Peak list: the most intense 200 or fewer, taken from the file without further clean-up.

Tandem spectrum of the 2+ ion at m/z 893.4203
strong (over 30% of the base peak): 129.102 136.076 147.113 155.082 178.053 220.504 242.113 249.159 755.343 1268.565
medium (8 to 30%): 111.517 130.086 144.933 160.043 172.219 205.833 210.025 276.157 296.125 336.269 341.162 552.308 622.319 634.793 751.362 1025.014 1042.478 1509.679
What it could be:
1) LYPGSPEYQEFQAEK | 99%
Modified residues: none | Formula: C82H116N18O27 | Monoisotopic mass: 1784.8257 Da | Bond coverage: 7 of 14 | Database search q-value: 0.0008 | Observed mass: 1784.826 Da
Annotated peaks:
* 129.10 = y1-H2O
* 130.09 = y1-NH3
* 136.08 = imm. Y
* 147.11 = y1
* 155.08 = int PG
* 242.11 = int PGS
* 249.16 = a2
* 276.16 = y2
* 622.32 = y5
* 634.79 = y10²⁺
* 751.36 = y6
* 755.34 = y13²⁺
* 1042.48 = y8
* 1268.57 = y10
* 1509.68 = y13

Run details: The proteins were cleaved with trypsin. Mass spectrometer used: Orbitrap Fusion. The software merged each recognised isotope cluster into one peak at charge 1.